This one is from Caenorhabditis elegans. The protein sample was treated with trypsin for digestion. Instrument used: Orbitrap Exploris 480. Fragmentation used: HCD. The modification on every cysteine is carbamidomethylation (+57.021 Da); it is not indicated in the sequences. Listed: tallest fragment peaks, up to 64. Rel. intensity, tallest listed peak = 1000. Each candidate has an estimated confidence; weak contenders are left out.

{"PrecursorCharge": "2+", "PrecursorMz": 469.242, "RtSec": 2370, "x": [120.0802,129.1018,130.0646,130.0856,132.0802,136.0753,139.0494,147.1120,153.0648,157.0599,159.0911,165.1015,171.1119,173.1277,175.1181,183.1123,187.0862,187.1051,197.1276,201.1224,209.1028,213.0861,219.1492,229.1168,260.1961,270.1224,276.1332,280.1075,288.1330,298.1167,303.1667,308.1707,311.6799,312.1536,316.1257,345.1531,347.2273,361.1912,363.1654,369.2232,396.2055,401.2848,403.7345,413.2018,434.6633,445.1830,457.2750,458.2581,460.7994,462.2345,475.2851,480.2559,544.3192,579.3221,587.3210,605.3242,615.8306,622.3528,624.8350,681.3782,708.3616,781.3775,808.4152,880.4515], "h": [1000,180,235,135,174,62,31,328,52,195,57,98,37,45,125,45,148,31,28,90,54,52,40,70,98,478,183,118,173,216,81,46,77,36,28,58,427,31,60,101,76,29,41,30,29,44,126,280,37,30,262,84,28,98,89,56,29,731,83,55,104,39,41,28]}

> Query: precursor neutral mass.
That works out to 936.469 Da: (m/z − 1.00728) × 2.

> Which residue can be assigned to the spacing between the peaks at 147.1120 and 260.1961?
The separation is 113.0841, consistent with leucine or isoleucine (L/I) at residue mass 113.0841.

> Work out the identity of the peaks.
147.1120 (y1 +K), 260.1961 (y2 +L), 347.2273 (y3 +S), 475.2851 (y4 +Q), 622.3528 (y5 +F), 311.6799 (y5^2+), 316.1257 (b2 +EW), 129.1018 (y1-H2O), 130.0856 (y1-NH3), 457.2750 (y4-H2O), 458.2581 (y4-NH3), 605.3242 (y5-NH3), 303.1667 (y5-NH3^2+), 396.2055 (y6-NH3^2+), 298.1167 (b2-H2O), 445.1830 (b3-H2O), 288.1330 (a2), 173.1277 (internal SL-CO), 183.1123 (internal SL-H2O), 201.1224 (internal SL), 276.1332 (internal FQ), 345.1531 (internal FQS-H2O), 363.1654 (internal FQS), 120.0802 (F immonium), 159.0911 (W immonium)

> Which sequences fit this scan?
#1 EWFQSLK: 95%

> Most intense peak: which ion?
That's F immonium at m/z 120.0802, in other words the immonium ion of phenylalanine.

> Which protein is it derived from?
NUP160 middle TPR domain-containing protein (npp-6, Q8T8M4), residues 1017 to 1023.